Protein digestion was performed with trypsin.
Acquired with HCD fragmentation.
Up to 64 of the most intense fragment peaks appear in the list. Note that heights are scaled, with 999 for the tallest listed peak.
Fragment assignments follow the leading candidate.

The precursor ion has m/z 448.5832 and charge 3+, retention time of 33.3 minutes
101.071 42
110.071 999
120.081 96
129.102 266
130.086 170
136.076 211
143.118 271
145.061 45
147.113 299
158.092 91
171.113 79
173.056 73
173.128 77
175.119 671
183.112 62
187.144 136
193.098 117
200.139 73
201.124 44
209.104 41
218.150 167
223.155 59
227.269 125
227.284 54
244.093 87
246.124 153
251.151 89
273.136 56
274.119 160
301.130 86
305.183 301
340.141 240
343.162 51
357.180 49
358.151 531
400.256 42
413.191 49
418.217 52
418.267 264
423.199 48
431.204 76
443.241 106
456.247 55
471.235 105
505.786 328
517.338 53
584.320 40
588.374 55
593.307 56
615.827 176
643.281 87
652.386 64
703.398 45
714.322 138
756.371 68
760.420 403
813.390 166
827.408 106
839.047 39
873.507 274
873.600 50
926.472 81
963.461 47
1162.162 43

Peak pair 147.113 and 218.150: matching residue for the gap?
Gap of 71.037 observed, consistent with residue mass 71.037 for alanine (A).

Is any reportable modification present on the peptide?
The answer is no.

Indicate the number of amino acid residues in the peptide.
13 residues long.

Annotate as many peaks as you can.
H immonium (110.07) | y1-18 (129.10) | y1-17 (130.09) | Y immonium (136.08) | a2 (143.12) | internal GD-28 (145.06) | y1 (147.11) | b2 (171.11) | internal GD (173.06) | y2-18 (200.14) | y2-17 (201.12) | y2 (218.15) | internal HL-28 (223.16) | internal GDA (244.09) | internal HL (251.15) | internal YH-28 (273.14) | internal YH (301.13) | y3 (305.18) | internal GDAV (343.16) | internal LGDA (357.18) | internal GYH (358.15) | y4-18 (400.26) | y4 (418.27) | internal HLGD (423.20) | a4 (443.24) | b4 (471.24) | y10^2+ (505.79) | y5 (517.34) | b5 (584.32) | y6 (588.37) | y12^2+ (615.83) | y7 (703.40) | b7 (756.37) | y8 (760.42) | b8 (827.41) | y9 (873.51) | b9 (926.47)

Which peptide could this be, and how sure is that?
  IGYHLGDAVLSAK (confident)

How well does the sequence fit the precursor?
Computed m/z 448.5821, giving +2.4 ppm error.

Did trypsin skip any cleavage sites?
None present.